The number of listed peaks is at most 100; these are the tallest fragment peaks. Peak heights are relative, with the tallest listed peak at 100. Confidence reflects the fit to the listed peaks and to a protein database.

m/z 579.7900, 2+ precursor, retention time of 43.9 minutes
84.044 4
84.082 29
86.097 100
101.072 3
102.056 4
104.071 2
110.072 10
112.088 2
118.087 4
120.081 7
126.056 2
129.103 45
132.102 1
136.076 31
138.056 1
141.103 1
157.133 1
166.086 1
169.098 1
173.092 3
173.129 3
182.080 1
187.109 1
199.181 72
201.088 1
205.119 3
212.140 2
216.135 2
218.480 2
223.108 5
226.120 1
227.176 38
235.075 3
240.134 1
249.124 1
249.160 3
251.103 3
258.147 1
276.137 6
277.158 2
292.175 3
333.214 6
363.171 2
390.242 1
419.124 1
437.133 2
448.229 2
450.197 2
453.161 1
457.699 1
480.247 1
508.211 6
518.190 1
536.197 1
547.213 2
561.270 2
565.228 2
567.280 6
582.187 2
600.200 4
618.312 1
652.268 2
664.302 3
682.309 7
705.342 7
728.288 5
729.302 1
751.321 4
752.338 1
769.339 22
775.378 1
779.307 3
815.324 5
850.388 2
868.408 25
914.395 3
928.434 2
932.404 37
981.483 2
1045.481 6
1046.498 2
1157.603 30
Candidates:
1. ILYSDSM(+15.99)KSV [99%]
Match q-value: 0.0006 | Residues whose order the peaks leave open: none
Interpreted peaks: 84.08 -> immonium K-NH3, 86.10 -> immonium L/I, 118.09 -> y1+, 136.08 -> immonium Y, 187.11 -> y2-H2O+, 199.18 -> a2+, 205.12 -> y2+, 216.14 -> KS internal, 223.11 -> YS-CO internal, 227.18 -> b2+, 235.08 -> SM(+15.99) internal, 249.16 -> LY-CO internal, 251.10 -> YS internal, 276.14 -> M(+15.99)K internal, 277.16 -> LY internal, 333.21 -> y3+, 363.17 -> SM(+15.99)K internal, 390.24 -> b3+, 437.13 -> SDSM(+15.99) internal, 453.16 -> YSDS internal, 457.70 -> y8-H2O++, 480.25 -> y4+, 567.28 -> y5+, 618.31 -> y6-CH4SO+, 664.30 -> y6-H2O+, 682.31 -> y6+, 705.34 -> y7-CH4SO+, 751.32 -> y7-H2O+, 769.34 -> y7+, 868.41 -> y8-CH4SO+, 914.40 -> y8-H2O+, 932.40 -> y8+, 1045.48 -> y9+

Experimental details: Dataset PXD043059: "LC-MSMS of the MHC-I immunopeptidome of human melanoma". Sample from Homo sapiens. Recorded for this sample: extract: MHC class I immunoprecipitated peptides. The workflow contained no protease digestion step. Note that the instrument was orbitrap.